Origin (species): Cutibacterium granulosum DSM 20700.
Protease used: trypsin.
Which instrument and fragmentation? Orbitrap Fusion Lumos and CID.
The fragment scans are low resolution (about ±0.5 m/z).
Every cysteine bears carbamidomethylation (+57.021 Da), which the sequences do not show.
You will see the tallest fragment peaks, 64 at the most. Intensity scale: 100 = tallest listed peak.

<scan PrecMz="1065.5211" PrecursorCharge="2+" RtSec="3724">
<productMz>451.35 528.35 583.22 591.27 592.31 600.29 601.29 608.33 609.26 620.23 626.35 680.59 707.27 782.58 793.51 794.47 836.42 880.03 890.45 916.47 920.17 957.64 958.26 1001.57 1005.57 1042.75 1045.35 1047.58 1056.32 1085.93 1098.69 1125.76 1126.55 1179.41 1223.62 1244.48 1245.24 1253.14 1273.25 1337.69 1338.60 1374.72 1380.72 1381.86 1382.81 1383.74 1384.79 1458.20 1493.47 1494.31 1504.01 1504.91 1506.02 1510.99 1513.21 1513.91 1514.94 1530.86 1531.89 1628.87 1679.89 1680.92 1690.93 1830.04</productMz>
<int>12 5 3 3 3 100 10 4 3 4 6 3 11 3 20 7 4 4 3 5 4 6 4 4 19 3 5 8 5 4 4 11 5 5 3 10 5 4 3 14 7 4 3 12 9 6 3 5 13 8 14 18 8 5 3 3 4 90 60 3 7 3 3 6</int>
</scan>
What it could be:
1. SGRPSDPWLEPDINDYLR [good]
Mods: none
Molecular formula: C94H140N26O31
Mass error: +4.6 ppm
Intensity explained: 59%
Bond coverage: 5 of 17
Measured neutral mass: 2129.028 Da
Order not fixed by the main ion series: S1-R3, P4-D6, P7-E10, P11-D12, I13-D15, Y16-R18
Labelled peaks:
451.35 y3+
583.22 b6-NH3+
600.29 b6+
601.29 b6+ isotope
793.51 y6+
794.47 y6+ isotope
890.45 y7-H2O+
1005.57 y8+
1125.76 b10+
1337.69 b12+
1338.60 b12+ isotope
1513.91 y12-NH3+
1530.86 y12+
1531.89 y12+ isotope
1628.87 y13-NH3+
1679.89 b15+
1680.92 b15+ isotope
1830.04 y15+